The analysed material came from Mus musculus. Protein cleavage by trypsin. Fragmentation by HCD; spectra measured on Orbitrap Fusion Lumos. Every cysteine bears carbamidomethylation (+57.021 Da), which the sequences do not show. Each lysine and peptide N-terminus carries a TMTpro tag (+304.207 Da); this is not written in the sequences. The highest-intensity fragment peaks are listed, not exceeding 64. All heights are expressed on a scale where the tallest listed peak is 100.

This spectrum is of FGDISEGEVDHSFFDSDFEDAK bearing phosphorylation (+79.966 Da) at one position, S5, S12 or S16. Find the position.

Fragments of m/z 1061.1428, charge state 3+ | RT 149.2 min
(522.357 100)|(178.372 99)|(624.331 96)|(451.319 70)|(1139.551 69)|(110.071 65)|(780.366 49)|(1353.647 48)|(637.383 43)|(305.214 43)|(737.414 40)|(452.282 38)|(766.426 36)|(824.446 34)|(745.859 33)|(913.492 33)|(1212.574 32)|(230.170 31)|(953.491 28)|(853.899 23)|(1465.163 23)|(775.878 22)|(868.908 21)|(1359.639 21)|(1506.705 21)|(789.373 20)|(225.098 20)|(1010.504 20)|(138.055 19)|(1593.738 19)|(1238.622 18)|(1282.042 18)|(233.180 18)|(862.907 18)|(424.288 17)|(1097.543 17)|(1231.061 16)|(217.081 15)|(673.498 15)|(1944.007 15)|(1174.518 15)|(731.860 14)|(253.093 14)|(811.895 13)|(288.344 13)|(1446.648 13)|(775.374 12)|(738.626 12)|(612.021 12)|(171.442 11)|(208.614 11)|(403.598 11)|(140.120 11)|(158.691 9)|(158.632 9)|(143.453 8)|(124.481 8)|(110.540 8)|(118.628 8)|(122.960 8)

The site is S16: FGDISEGEVDHSFFDS[+79.9663]DFEDAK. The fragment evidence, b12(2+) at 789.373 and b13(2+) at 862.907, agrees with S16 but not with S12. A fit to b5 at 824.446, b8 at 1139.551 and b10 at 1353.647 is obtained with S16 and not with S5.

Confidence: 0.99
Peak labels:
- 451.319: y1
- 522.357: y2
- 637.383: y3
- 766.426: y4
- 913.492: y5
- 452.282: b1
- 624.331: b3
- 737.414: b4
- 824.446: b5
- 953.491: b6
- 1010.504: b7
- 1139.551: b8
- 1238.622: b9
- 1353.647: b10
- 745.859: b11(2+)
- 789.373: b12(2+)
- 862.907: b13(2+)
- 1097.543: y7-H3PO4
- 1212.574: y8-H3PO4
- 1359.639: y9-H3PO4
- 1506.705: y10-H3PO4
- 1593.738: y11-H3PO4
- 780.366: b12-H2O(2+)
- 853.899: b13-H2O(2+)
- 424.288: a1
- 217.081: internal SE
- 225.098: internal HS
- 253.093: internal DH
- 110.071: immonium H
- 305.214: intact tag